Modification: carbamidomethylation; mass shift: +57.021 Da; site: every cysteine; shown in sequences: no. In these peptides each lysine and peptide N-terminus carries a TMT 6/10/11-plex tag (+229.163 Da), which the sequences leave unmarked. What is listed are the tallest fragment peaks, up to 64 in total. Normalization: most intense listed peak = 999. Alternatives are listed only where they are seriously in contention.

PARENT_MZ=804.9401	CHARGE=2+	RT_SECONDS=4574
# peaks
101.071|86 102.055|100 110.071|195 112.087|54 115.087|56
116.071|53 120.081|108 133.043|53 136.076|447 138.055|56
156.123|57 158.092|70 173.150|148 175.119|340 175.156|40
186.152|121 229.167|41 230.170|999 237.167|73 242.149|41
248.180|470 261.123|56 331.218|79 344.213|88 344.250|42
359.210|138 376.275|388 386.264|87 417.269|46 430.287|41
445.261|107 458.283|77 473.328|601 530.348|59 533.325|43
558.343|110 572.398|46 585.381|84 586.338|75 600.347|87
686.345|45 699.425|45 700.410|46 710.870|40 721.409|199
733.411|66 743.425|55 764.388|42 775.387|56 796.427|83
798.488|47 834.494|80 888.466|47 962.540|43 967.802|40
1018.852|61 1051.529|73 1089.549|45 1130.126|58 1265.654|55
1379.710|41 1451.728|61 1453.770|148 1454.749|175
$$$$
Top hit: NTLYLQMNNLR
Estimated confidence: confident
Formula: C67[13C]4H118N19[15N]O20S; Cleavages seen: 7 of 10; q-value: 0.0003; Neutral mass: 1607.866 Da
Marked peaks:
* 101.071 = imm(Q)
* 112.087 = imm(R-NH3)
* 136.076 = imm(Y)
* 158.092 = y1-NH3
* 175.119 = y1
* 230.170 = intact tag
* 344.213 = b1
* 417.269 = a2
* 445.261 = b2
* 530.348 = a3
* 558.343 = b3
* 721.409 = b4
* 775.387 = y6
* 796.427 = p-NH3++
* 834.494 = b5
* 888.466 = y7
* 962.540 = b6
* 1051.529 = y8
* 1265.654 = y10

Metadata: Biological source: Canis lupus familiaris. Digestion of the proteins employed trypsin. Measured on Q Exactive Plus.